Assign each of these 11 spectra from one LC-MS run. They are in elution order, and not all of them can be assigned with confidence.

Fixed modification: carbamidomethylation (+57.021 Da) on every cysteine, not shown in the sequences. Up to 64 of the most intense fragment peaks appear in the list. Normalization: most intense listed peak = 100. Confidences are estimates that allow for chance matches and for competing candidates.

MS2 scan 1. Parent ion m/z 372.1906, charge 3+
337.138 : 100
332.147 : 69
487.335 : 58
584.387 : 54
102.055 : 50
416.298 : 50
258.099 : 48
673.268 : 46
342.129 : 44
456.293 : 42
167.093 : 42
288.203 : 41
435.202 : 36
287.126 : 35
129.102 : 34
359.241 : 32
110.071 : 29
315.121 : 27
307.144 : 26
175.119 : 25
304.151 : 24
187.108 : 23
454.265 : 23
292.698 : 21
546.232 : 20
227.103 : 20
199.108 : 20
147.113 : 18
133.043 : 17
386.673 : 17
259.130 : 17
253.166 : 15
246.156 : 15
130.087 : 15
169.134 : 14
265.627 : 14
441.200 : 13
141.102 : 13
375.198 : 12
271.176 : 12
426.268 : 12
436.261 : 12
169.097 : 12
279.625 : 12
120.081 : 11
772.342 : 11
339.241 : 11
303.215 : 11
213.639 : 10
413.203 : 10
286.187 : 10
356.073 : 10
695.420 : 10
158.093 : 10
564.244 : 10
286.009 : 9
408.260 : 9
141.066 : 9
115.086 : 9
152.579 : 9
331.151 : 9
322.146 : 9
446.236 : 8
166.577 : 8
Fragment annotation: none made
ID: no confident match

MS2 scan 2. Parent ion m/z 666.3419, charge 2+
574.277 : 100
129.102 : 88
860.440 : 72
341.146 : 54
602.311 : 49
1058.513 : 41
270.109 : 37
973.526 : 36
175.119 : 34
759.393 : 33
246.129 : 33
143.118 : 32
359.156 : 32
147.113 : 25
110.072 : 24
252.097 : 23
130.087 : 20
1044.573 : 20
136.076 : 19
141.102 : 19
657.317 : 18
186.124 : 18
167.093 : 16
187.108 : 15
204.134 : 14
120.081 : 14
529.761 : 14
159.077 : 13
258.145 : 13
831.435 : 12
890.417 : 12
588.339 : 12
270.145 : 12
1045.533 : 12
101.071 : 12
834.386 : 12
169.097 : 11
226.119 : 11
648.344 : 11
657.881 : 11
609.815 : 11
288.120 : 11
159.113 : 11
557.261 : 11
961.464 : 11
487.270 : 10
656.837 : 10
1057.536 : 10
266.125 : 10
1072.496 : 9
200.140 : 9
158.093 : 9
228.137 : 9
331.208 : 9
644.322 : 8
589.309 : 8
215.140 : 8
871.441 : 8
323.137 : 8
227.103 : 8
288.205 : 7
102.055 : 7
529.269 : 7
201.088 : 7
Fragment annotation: none made
ID: no reliable match

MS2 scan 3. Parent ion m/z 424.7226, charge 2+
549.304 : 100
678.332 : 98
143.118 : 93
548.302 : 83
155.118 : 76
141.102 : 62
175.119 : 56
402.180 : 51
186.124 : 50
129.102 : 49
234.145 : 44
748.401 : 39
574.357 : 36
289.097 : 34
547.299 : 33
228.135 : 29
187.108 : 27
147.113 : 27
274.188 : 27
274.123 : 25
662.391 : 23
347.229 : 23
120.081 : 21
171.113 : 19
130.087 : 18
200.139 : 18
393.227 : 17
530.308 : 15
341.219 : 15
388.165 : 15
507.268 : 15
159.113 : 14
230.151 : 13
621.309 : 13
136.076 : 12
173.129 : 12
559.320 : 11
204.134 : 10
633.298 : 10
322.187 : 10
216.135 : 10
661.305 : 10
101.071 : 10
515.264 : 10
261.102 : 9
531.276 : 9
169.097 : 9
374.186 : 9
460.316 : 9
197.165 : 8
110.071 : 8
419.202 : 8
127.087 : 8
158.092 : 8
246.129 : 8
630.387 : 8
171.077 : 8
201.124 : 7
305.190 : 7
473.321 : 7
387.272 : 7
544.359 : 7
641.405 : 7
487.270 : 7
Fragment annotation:
- 120.081: immonium F
- 143.118: a2
- 158.092: y1-NH3
- 171.113: b2
- 175.119: y1
- 200.139: a3
- 228.135: b3
- 322.187: y2
- 393.227: y3
- 507.268: y4
- 621.309: y5
- 661.305: y6-NH3
- 678.332: y6
ID: GLGNNAFR [0.95]
Modifications: none | Elemental formula: C36H57N13O11 | Precursor mass error: +0.7 ppm | Residues whose order the peaks leave open: G1-L2

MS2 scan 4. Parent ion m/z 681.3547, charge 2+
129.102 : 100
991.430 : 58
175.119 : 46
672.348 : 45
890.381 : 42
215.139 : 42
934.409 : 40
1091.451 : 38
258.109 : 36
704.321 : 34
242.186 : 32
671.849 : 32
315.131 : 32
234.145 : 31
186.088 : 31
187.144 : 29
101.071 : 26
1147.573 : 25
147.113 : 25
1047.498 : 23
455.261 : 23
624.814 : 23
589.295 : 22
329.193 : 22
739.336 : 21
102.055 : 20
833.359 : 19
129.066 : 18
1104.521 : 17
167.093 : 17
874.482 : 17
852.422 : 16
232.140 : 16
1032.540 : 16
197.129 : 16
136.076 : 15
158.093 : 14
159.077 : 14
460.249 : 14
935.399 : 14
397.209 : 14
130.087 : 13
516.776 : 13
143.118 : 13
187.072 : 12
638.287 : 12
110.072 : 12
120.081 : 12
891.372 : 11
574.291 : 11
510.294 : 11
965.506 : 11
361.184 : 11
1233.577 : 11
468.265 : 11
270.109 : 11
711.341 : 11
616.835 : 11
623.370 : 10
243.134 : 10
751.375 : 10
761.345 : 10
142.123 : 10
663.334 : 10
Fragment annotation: none made
ID: none found

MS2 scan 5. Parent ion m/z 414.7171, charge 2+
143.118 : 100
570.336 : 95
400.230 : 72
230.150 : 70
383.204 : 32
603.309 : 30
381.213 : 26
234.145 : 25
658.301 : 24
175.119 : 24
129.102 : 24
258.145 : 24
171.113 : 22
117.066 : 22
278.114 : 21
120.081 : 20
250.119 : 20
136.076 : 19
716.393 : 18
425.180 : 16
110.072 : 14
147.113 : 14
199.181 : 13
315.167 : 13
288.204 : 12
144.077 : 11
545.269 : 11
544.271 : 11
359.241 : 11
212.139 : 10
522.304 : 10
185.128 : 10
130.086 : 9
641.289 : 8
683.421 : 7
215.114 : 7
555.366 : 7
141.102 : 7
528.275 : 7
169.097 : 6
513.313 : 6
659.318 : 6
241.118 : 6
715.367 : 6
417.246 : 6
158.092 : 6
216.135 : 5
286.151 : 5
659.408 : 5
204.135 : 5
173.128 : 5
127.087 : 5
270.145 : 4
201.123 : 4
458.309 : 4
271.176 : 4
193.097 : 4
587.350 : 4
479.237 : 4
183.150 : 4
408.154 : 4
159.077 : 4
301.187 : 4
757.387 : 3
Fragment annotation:
- 120.081: immonium F
- 129.102: y1-H2O
- 130.086: y1-NH3
- 136.076: immonium Y
- 143.118: a2
- 147.113: y1
- 171.113: b2
- 216.135: y2-H2O
- 234.145: y2
- 381.213: y3
- 425.180: internal NYF
- 544.271: y4
- 641.289: y5-NH3
- 757.387: y6
ID: AVNYFSK [0.95]
Modifications: none | Elemental formula: C39H57N9O11 | Precursor mass error: +2.3 ppm | Residues whose order the peaks leave open: none

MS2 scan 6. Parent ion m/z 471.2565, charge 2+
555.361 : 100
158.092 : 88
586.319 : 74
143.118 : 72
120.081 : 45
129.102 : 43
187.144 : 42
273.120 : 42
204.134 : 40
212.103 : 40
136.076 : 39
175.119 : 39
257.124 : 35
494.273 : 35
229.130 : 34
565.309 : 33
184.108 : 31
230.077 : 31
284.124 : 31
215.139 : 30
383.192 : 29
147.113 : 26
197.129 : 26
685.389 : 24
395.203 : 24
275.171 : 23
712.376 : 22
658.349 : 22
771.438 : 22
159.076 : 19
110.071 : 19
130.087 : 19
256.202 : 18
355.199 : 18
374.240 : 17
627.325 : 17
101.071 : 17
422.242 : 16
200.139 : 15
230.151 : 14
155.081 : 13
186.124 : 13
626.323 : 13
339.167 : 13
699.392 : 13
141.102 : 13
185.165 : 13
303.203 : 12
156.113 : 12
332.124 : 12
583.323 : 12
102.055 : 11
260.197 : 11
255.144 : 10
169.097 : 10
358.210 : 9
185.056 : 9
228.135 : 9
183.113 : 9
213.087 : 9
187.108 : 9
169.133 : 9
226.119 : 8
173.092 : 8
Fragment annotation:
- 101.071: a1
- 129.102: y1-H2O
- 130.087: y1-NH3
- 147.113: y1
- 229.130: a2
- 257.124: b2
- 339.167: b3-NH3
- 565.309: b5-H2O
- 583.323: b5
- 586.319: y5
- 685.389: y6
ID: QQVQVDPK [0.55]

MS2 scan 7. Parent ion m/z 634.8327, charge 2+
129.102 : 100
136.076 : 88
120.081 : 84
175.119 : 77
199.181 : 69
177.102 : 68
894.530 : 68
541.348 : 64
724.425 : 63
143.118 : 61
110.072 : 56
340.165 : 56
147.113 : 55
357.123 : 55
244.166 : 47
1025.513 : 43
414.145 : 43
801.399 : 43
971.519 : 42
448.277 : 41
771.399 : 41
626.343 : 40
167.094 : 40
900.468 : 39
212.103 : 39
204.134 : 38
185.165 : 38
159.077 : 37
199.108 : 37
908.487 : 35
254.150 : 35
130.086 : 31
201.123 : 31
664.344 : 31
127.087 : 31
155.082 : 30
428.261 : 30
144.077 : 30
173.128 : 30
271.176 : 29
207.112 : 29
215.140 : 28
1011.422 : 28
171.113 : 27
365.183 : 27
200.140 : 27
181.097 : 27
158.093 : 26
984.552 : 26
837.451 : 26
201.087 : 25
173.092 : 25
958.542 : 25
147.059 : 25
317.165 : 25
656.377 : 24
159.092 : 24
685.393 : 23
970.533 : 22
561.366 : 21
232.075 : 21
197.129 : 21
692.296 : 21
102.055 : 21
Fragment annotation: none made
ID: no confident match

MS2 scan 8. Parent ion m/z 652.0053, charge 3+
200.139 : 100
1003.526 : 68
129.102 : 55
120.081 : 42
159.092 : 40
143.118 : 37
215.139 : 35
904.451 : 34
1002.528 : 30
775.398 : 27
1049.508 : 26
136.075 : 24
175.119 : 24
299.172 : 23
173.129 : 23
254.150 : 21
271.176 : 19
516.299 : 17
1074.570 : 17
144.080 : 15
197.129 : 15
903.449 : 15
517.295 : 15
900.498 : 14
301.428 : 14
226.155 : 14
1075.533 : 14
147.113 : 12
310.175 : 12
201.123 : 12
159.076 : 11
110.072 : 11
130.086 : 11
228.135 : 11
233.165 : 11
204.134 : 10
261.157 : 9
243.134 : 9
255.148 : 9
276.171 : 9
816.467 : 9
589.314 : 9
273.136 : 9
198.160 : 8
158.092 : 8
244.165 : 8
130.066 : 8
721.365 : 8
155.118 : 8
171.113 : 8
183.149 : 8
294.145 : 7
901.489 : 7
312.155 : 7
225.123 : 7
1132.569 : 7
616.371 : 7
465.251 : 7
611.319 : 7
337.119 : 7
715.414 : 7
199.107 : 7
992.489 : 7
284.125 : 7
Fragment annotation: none made
ID: not identified

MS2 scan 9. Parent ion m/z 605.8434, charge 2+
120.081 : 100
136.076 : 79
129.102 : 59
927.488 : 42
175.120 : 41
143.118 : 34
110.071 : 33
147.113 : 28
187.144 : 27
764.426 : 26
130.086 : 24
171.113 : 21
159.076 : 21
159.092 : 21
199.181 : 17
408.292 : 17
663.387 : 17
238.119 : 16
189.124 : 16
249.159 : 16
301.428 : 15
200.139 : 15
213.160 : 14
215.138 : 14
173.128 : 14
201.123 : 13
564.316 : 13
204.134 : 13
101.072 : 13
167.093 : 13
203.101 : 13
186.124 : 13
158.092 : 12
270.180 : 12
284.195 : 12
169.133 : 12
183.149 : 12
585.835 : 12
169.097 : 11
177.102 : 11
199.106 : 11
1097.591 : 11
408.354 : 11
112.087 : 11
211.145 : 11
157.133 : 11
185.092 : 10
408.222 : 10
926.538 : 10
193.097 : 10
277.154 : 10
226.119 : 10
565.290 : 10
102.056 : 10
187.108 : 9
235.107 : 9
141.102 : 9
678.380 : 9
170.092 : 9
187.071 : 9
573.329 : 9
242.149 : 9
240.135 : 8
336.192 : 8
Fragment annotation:
- 102.056: immonium E
- 112.087: immonium R-NH3
- 120.081: immonium F
- 136.076: immonium Y
- 143.118: a2
- 158.092: y1-NH3
- 171.113: b2
- 175.120: y1
- 284.195: b3
- 564.316: y4
- 663.387: y5
- 764.426: y6
- 927.488: y7
- 1097.591: y9
ID: LGIYTVLFER [0.95]
Modifications: none | Elemental formula: C58H91N13O15 | Precursor mass error: -2.9 ppm | Residues whose order the peaks leave open: L7-E9

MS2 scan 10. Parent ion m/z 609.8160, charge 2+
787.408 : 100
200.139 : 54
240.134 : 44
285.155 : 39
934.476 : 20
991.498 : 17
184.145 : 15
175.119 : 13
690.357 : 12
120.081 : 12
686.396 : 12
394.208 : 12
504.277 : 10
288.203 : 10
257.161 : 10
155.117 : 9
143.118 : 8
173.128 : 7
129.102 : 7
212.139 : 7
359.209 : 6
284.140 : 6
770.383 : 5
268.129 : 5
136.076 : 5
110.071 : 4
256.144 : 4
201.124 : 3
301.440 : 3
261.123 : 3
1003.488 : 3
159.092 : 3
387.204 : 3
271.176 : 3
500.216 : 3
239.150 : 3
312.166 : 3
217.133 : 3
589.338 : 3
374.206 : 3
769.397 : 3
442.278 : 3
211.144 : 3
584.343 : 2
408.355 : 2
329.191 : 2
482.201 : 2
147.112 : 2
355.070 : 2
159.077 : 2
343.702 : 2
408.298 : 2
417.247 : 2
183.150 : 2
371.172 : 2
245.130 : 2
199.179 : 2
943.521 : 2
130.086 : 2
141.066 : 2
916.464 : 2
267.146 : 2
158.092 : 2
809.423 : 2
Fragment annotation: none made
ID: no reliable match

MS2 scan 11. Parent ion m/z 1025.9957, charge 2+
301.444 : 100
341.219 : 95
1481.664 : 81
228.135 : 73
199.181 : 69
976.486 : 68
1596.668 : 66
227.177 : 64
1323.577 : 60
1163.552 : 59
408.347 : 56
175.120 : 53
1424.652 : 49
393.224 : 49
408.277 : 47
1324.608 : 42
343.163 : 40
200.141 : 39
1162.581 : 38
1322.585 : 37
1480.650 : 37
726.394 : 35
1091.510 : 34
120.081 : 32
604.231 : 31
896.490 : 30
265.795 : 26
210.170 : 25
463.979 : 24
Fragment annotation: none made
ID: unidentified

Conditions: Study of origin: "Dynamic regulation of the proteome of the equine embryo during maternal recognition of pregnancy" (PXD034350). Taxonomy: Equus caballus. The study examines how the proteome and transcriptome of the equine embryo change during maternal recognition of pregnancy. Embryos were collected by uterine flushing from mares on days 10 to 13 after ovulation, and proteins were compared mainly between small (≤5 mm) and large (≥7 mm) embryos. Recorded for this sample: material: embryo (conceptus). Digested with trypsin. Measured on Q Exactive HF (HCD).